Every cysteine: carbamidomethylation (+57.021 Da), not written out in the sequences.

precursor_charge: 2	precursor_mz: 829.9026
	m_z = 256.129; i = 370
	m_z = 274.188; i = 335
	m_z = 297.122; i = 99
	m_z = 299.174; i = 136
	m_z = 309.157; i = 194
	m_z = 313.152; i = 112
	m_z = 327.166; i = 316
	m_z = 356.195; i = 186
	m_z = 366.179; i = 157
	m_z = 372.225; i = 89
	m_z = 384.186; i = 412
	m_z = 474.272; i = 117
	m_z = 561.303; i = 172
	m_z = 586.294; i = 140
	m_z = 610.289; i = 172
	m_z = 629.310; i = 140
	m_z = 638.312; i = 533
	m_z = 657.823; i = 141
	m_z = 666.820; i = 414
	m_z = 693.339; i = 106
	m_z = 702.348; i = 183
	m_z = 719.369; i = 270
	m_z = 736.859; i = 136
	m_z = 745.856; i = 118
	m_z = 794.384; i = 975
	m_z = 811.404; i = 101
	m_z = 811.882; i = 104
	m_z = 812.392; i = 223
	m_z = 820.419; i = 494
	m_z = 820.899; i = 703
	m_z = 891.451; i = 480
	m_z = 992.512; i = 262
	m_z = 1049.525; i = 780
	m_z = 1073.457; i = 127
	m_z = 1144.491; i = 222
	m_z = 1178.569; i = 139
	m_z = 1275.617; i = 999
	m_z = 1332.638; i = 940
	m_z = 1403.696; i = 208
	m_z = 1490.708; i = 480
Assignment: APSAGPEGTATSASAEVR (99%)
Formula: C67H111N21O28
Theoretical neutral mass: 1657.7907 Da
Share of listed intensity explained: 90%
Source protein: Serine/threonine protein kinase (MXAN_2750, Q1D8Q6)
Protein positions: 10-27
Observed mass: 1657.791 Da
Order taken from the database: S12-A13, A15-E16, V17-R18
Assigned peaks: b3 = 256.129; y2 = 274.188; b4-H2O = 309.157; internal PSAG = 313.152; b4 = 327.166; a5 = 356.195; b5-H2O = 366.179; b5 = 384.186; y4 = 474.272; y5 = 561.303; b7 = 610.289; y13-H2O 2+ = 629.310; y13 2+ = 638.312; y14-H2O 2+ = 657.823; y14 2+ = 666.820; y15-H2O 2+ = 693.339; y15 2+ = 702.348; y7 = 719.369; y16-H2O 2+ = 736.859; y16 2+ = 745.856; y17 2+ = 794.384; y8 = 820.419; parent-H2O 2+ = 820.899; y9 = 891.451; y10 = 992.512; y11 = 1049.525; y12 = 1178.569; y13 = 1275.617; y14 = 1332.638; y15 = 1403.696; y16 = 1490.708

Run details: Taxonomy: Myxococcus xanthus DK 1622. The sample: strain: DK1622 background; material: cells. Digestion protease: trypsin. Mass spectrometer Orbitrap Exploris 480, fragmentation HCD.